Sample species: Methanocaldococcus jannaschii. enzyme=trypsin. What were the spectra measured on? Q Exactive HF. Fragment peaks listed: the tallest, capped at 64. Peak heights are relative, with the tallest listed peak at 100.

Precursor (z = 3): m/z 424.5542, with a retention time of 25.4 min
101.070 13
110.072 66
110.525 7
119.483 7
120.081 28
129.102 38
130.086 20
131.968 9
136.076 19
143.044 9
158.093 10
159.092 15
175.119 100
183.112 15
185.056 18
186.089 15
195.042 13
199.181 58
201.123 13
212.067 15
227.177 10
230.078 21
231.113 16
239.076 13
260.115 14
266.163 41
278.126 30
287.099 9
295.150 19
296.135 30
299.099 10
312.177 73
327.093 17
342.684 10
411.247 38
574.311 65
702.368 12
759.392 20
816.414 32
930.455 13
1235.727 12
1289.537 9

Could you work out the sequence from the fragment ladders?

For the precursor at m/z 424.5542 in charge state 3+, the neutral mass is 1270.641 Da.

The y series goes from the C-terminus, and its starting value is water plus a proton (19.018):
y1 175.119: +156.101 = R
y2 312.177: +137.058 = H
y3 411.247: +99.070 = V
y4 574.311: +163.064 = Y
y5 702.368: +128.057 = Q
y6 759.392: +57.024 = G
y7 816.414: +57.022 = G
y8 930.455: +114.041 = N
Delta mass, final y ion to intact peptide (MH+): 341.19 = an unassigned stretch

So far the sequence reads <gap 341.19>NGGQYVHR, with masses in place of the unread parts.

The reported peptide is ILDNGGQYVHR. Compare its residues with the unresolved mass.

- ILD: calculated 341.195, observed 341.19
The whole peptide comes to 1270.642 Da, against 1270.641 measured.

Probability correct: 0.99
Interpreted peaks: 175.12 is y1, 312.18 is y2, 411.25 is y3, 574.31 is y4, 702.37 is y5, 759.39 is y6, 816.41 is y7, 930.46 is y8, 227.18 is b2, 158.09 is y1-NH3, 295.15 is y2-NH3, 199.18 is a2, 186.09 is internal GQ, 230.08 is internal DN, 287.10 is internal DNG, 101.07 is Q immonium, 110.07 is H immonium, 136.08 is Y immonium